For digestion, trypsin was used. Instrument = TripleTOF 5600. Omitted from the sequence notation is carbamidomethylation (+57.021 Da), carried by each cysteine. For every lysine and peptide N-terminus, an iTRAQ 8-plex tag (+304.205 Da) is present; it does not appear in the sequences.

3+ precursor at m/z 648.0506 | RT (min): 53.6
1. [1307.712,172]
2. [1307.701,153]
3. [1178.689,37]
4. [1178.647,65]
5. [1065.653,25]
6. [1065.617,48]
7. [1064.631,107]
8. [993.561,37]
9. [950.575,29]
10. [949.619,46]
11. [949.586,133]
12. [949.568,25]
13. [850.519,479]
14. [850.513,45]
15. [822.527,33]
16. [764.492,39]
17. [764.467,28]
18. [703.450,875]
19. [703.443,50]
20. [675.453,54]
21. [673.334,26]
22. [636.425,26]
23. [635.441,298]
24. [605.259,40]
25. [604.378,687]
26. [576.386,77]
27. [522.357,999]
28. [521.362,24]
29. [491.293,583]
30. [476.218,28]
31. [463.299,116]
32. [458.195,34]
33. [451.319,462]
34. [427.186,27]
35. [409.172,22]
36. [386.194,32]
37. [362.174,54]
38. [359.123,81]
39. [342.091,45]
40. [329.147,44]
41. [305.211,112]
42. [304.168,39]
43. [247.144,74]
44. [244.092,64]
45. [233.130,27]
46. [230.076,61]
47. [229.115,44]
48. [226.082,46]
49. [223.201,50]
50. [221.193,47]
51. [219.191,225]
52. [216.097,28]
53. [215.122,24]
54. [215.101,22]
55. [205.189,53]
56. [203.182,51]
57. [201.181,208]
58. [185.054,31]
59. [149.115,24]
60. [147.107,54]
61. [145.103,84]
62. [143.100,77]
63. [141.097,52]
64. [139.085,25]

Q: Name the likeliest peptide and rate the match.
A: WIVFVDNEIAK [0.99]

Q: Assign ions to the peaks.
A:
internal NE-CO: 216.097
internal NE-H2O: 226.082
internal DN: 230.076
internal NE: 244.092
internal VF: 247.144
internal VDN: 329.147
internal DNE: 359.123
internal FVD: 362.174
y1: 451.319
a1: 463.299
internal FVDN: 476.218
b1: 491.293
y2: 522.357
a2: 576.386
b2: 604.378
y3: 635.441
a3: 675.453
b3: 703.443
y4: 764.492
b4: 850.513
b5: 949.586
y6: 993.561
b7: 1178.647
b8: 1307.701

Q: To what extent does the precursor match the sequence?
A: We calculate m/z 648.0468, so the error is +5.9 ppm.

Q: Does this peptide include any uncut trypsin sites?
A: No, none.

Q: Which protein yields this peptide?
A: Uncharacterized protein (Ahy_B05g074262, A0A444YYD4), residues 111 to 121.

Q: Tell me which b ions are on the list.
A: b1, b2, b3, b4, b5, b7 and b8.